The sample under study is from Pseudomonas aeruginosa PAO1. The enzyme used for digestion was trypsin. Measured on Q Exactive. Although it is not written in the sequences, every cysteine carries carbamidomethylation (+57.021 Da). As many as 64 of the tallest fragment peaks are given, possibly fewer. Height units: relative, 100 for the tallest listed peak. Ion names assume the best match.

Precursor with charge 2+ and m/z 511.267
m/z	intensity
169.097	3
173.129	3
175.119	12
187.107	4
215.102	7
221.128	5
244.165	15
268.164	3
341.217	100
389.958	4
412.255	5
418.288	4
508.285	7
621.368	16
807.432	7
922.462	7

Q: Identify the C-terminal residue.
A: That is arginine (R).

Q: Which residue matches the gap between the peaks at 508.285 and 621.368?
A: The residue mass of leucine or isoleucine (L/I) is 113.084, which matches the gap of 113.083.

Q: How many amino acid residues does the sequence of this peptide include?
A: 9 residues long.

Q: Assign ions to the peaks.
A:
175.119,y1
187.107,a2
215.102,b2
508.285,y4
621.368,y5
807.432,y7
922.462,y8

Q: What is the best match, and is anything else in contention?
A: VDADIYVAR
Match confidence: confident
Next best: n/a